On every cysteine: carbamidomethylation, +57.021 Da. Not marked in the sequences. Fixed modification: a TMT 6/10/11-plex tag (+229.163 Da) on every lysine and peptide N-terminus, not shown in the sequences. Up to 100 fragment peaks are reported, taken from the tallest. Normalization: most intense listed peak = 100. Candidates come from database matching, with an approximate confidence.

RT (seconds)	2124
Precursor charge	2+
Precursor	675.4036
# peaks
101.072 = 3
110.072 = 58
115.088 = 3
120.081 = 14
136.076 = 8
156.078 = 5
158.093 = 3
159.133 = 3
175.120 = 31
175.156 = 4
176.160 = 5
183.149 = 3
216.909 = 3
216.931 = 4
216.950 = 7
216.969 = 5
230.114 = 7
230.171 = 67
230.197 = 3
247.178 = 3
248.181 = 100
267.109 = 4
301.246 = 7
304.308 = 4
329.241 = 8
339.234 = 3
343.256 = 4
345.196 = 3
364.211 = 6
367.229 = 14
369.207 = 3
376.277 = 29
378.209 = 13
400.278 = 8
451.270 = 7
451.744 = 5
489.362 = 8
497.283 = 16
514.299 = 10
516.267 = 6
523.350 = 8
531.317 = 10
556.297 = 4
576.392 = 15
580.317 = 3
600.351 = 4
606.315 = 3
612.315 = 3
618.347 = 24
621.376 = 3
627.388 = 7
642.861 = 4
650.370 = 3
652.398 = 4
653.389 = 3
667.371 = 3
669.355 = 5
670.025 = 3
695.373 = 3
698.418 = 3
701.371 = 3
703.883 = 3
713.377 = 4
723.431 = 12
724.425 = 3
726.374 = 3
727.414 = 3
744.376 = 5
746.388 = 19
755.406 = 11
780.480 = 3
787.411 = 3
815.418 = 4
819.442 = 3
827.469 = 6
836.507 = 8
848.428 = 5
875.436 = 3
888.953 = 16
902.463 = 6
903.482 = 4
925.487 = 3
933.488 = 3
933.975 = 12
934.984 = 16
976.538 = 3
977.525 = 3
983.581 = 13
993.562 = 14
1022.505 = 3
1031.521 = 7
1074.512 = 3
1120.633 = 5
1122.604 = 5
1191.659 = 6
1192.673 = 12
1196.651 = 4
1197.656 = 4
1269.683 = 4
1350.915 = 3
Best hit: HFIAEFK, probability 99%
Modified residues: only the fixed ones
Calculated monoisotopic mass: 1348.7909 Da
Error: +1.3 ppm
Explained intensity: 30%
Cleavages seen: 6 of 6
Neutral mass: 1348.793 Da
Residues the ladder does not order: none
Labelled peaks: y1 (376.277), y2 (523.350), y3 (652.398), y4 (723.431), y5 (836.507), y6 (983.581), b1 (367.229), b2 (514.299), b3 (627.388), b4 (698.418), b5 (827.469), a1 (339.234), imm. H (110.072), imm. F (120.081), whole tag (230.171)

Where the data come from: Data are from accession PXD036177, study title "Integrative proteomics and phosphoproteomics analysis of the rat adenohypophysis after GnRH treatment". Sample source (organism): Rattus norvegicus. The digest was prepared with trypsin. Instrument used: Q Exactive HF. Fragmentation used: HCD.